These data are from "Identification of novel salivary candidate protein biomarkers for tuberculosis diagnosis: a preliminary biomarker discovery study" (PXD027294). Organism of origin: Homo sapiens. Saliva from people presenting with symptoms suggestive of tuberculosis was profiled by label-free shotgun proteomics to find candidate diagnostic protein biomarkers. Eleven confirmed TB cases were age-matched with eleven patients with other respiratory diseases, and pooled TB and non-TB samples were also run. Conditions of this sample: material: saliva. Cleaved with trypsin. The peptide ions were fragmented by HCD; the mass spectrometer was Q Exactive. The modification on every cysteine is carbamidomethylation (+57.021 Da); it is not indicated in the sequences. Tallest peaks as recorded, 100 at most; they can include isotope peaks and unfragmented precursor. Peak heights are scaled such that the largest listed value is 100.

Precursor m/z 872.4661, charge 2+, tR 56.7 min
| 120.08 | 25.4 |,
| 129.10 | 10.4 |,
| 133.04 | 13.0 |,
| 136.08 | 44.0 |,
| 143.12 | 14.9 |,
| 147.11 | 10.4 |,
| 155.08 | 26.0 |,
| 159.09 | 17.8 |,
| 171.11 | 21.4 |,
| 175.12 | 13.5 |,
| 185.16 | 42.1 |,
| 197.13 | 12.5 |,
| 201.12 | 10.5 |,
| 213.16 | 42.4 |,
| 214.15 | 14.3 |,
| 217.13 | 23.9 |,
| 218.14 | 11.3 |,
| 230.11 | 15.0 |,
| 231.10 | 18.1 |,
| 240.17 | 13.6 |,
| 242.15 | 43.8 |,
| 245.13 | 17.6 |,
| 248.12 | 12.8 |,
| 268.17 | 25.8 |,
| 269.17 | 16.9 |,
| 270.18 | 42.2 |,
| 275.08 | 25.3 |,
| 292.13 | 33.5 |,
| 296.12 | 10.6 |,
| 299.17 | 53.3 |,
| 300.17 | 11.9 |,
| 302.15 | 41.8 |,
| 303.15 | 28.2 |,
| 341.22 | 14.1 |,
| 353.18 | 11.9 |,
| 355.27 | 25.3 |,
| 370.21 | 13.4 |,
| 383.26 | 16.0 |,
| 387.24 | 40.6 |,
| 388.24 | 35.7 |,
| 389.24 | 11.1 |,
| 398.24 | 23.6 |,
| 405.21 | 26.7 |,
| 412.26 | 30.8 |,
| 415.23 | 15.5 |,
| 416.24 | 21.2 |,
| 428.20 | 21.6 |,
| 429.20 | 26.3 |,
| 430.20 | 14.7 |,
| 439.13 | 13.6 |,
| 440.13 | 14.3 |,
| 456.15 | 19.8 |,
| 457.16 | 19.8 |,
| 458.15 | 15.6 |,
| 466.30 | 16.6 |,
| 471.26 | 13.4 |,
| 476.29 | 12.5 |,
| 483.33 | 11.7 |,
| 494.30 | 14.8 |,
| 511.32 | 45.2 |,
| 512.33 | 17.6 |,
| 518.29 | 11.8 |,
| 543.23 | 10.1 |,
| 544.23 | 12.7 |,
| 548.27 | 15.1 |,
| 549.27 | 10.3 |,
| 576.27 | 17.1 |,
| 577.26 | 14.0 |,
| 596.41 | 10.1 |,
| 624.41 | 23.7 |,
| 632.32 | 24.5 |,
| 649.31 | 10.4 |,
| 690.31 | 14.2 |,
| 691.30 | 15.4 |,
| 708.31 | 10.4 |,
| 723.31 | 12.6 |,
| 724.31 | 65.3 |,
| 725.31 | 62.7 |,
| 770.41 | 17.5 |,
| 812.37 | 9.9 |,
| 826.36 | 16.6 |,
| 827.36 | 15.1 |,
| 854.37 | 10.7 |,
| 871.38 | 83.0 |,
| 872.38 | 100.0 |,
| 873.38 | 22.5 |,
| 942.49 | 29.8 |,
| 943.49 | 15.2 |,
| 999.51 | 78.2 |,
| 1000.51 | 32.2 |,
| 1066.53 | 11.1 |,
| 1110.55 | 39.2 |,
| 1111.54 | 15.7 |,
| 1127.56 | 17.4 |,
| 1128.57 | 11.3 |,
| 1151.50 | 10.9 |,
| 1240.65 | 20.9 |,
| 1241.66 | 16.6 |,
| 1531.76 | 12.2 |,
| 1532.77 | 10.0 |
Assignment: LVAGYLQGPNVNLEEK
Confidence in the match: firm
Alternative assignments: none
Bonds covered: 9 of 15
From protein: Interleukin-1 receptor antagonist protein (IL1RN, P18510)
Species: Homo sapiens
Termini: one end was not made by the enzyme
Order not shown by the fragments: L1-V2, A3-G4, P9-V11, L13-E15
Annotation:
999.51: y9
299.17: int. LQG
136.08: immonium Y
213.16: b2
185.16: a2
1110.55: y10-NH3
292.13: int. AGY
1000.51: y9 13C
942.49: y8
405.21: int. YLQ
632.32: y5
1240.65: y11
1127.56: y10
1241.66: y11 13C
943.49: y8 13C
341.22: b4
1531.76: y14
300.17: int. LQG 13C
518.29: y4
1128.57: y10 13C
129.10: y1-H2O
147.11: y1
1532.77: y14 13C